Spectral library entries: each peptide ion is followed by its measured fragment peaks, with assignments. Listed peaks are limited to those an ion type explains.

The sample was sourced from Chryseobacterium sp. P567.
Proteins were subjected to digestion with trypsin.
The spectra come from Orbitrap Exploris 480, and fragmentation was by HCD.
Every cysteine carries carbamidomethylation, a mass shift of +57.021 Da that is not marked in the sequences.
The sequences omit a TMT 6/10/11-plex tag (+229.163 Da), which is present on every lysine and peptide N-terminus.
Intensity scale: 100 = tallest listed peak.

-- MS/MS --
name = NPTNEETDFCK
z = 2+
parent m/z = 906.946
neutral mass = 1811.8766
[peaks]
Masse 230.1701, Int. 87 whole tag;
Masse 316.2179, Int. 29 a1;
Masse 344.2131, Int. 100 b1;
Masse 376.2758, Int. 29 y1;
Masse 441.2651, Int. 7 b2;
Masse 514.3167, Int. 3 a3;
Masse 536.3065, Int. 21 y2;
Masse 542.3144, Int. 11 b3;
Masse 571.2385, Int. 3 int(PTNEE);
Masse 656.3560, Int. 12 b4;
Masse 683.3746, Int. 55 y3;
Masse 735.3408, Int. 11 y10^2;
Masse 757.4053, Int. 5 a5;
Masse 785.3974, Int. 15 b5;
Masse 798.4019, Int. 14 y4;
Masse 897.9371, Int. 9 precursor-H2O^2;
Masse 898.4316, Int. 46 precursor-NH3^2;
Masse 899.4480, Int. 27 y5;
Masse 914.4368, Int. 10 b6;
Masse 1010.4783, Int. 3 y6-H2O;
Masse 1015.4855, Int. 6 b7;
Masse 1028.4869, Int. 15 y6;
Masse 1113.4943, Int. 5 b8-NH3;
Masse 1130.5139, Int. 30 b8;
Masse 1139.5255, Int. 4 y7-H2O;
Masse 1157.5321, Int. 13 y7;
Masse 1271.5731, Int. 11 y8;
Masse 1277.5781, Int. 6 b9;
Masse 1372.6245, Int. 6 y9;
Masse 1437.6136, Int. 4 b10;
Masse 1451.6613, Int. 5 y10-H2O;
Masse 1469.6770, Int. 60 y10
Confidence in the match: 0.99

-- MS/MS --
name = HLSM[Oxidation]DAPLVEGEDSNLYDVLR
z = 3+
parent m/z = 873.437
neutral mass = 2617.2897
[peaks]
Masse 175.1190, Int. 20 y1;
Masse 183.1492, Int. 40 int(PL-CO);
Masse 187.0713, Int. 3 int(DA);
Masse 201.1234, Int. 4 int(LS);
Masse 211.1442, Int. 31 int(PL);
Masse 229.1184, Int. 6 int(VE);
Masse 230.1703, Int. 8 whole tag;
Masse 275.1712, Int. 3 b3-H2O^2;
Masse 284.1762, Int. 5 b3^2;
Masse 286.1396, Int. 3 int(VEG);
Masse 288.2031, Int. 9 y2;
Masse 310.2127, Int. 8 int(PLV);
Masse 339.2344, Int. 4 a1;
Masse 348.6888, Int. 6 b4-H2O^2;
Masse 357.6942, Int. 6 b4^2;
Masse 367.2294, Int. 17 b1;
Masse 387.2721, Int. 28 y3;
Masse 406.2021, Int. 8 b5-H2O^2;
Masse 415.2079, Int. 100 b5^2;
Masse 439.2555, Int. 6 int(PLVE);
Masse 441.7208, Int. 10 b6-H2O^2;
Masse 450.7263, Int. 87 b6^2;
Masse 480.3132, Int. 18 b2;
Masse 499.2527, Int. 55 b7^2;
Masse 502.2985, Int. 14 y4;
Masse 555.7946, Int. 15 b8^2;
Masse 567.3455, Int. 11 b3;
Masse 665.3622, Int. 21 y5;
Masse 714.3811, Int. 3 b4;
Masse 765.4092, Int. 21 b5-CH4SO;
Masse 778.4449, Int. 10 y6;
Masse 829.4064, Int. 30 b5;
Masse 836.4457, Int. 20 b6-CH4SO;
Masse 882.4340, Int. 3 b6-H2O;
Masse 892.4876, Int. 10 y7;
Masse 900.4440, Int. 77 b6;
Masse 979.5206, Int. 29 y8;
Masse 1046.5829, Int. 7 b8-CH4SO;
Masse 1082.5887, Int. 4 a8;
Masse 1094.5482, Int. 22 y9;
Masse 1110.5822, Int. 13 b8;
Masse 1209.6517, Int. 6 b9;
Masse 1223.5916, Int. 10 y10;
Masse 1263.5950, Int. 4 y11-NH3;
Masse 1280.6124, Int. 44 y11;
Masse 1391.6459, Int. 11 y12-H2O;
Masse 1409.6554, Int. 31 y12;
Masse 1508.7240, Int. 14 y13;
Masse 1718.8574, Int. 5 y15
Confidence in the match: 0.99

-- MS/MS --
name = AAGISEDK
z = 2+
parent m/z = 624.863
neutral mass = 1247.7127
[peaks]
Masse 230.1700, Int. 100 whole tag;
Masse 273.2129, Int. 15 a1;
Masse 301.2075, Int. 33 b1;
Masse 372.2450, Int. 16 b2;
Masse 376.2757, Int. 72 y1;
Masse 429.2663, Int. 17 b3;
Masse 491.3037, Int. 13 y2;
Masse 514.3581, Int. 7 a4;
Masse 542.3506, Int. 14 b4;
Masse 615.8625, Int. 16 precursor-H2O^2;
Masse 620.3481, Int. 5 y3;
Masse 629.3848, Int. 5 b5;
Masse 707.3764, Int. 24 y4;
Masse 758.4283, Int. 7 b6;
Masse 820.4681, Int. 4 y5;
Masse 873.4502, Int. 26 b7;
Masse 877.4828, Int. 14 y6;
Masse 948.5211, Int. 33 y7
Confidence in the match: 0.99

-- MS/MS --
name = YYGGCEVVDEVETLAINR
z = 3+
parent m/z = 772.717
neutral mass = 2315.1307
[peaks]
Masse 133.0428, Int. 9 immonium C(cam);
Masse 175.1187, Int. 14 y1;
Masse 187.1073, Int. 3 int(VD-CO);
Masse 201.1230, Int. 5 int(EV-CO);
Masse 215.1023, Int. 10 int(VD);
Masse 217.0817, Int. 4 int(DE-CO);
Masse 229.1178, Int. 6 int(EV);
Masse 230.1699, Int. 4 whole tag;
Masse 245.0764, Int. 19 int(DE);
Masse 272.1350, Int. 11 y2-NH3;
Masse 286.1762, Int. 3 int(TLA);
Masse 289.1615, Int. 14 y2;
Masse 290.0802, Int. 6 int(CE);
Masse 314.1707, Int. 4 int(VVD);
Masse 344.1435, Int. 11 int(VDE);
Masse 385.2187, Int. 3 y3-NH3;
Masse 393.2332, Int. 10 b1;
Masse 402.2455, Int. 16 y3;
Masse 415.2180, Int. 4 int(ETLA);
Masse 456.2559, Int. 3 y4-NH3;
Masse 473.2824, Int. 34 y4;
Masse 556.2961, Int. 11 b2;
Masse 586.3662, Int. 16 y5;
Masse 613.3170, Int. 13 b3;
Masse 670.3384, Int. 32 b4;
Masse 687.4157, Int. 31 y6;
Masse 798.4443, Int. 5 y7-H2O;
Masse 802.3727, Int. 7 a5;
Masse 816.4551, Int. 49 y7;
Masse 830.3679, Int. 27 b5;
Masse 915.5236, Int. 23 y8;
Masse 931.4160, Int. 16 a6;
Masse 959.4109, Int. 100 b6;
Masse 1026.5581, Int. 4 y9-H2O;
Masse 1030.4834, Int. 8 a7;
Masse 1044.5663, Int. 14 y9;
Masse 1058.4794, Int. 43 b7;
Masse 1141.5786, Int. 3 y10-H2O;
Masse 1142.5748, Int. 3 y10-NH3;
Masse 1157.5496, Int. 10 b8;
Masse 1159.5936, Int. 33 y10;
Masse 1258.6625, Int. 16 y11;
Masse 1272.5745, Int. 9 b9;
Masse 1401.6199, Int. 8 b10
Confidence in the match: 0.99

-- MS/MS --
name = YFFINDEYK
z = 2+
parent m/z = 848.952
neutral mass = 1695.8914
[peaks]
Masse 120.0808, Int. 17 immonium F;
Masse 136.0756, Int. 15 immonium Y;
Masse 230.1702, Int. 100 whole tag;
Masse 365.2389, Int. 10 a1;
Masse 376.2757, Int. 36 y1;
Masse 393.2334, Int. 27 b1;
Masse 512.3072, Int. 6 a2;
Masse 539.3392, Int. 11 y2;
Masse 540.3007, Int. 20 b2;
Masse 659.3755, Int. 7 a3;
Masse 668.3818, Int. 14 y3;
Masse 687.3707, Int. 21 b3;
Masse 783.4100, Int. 7 y4;
Masse 897.4494, Int. 12 y5;
Masse 1010.5366, Int. 6 y6;
Masse 1029.5245, Int. 10 b6
Confidence in the match: 0.99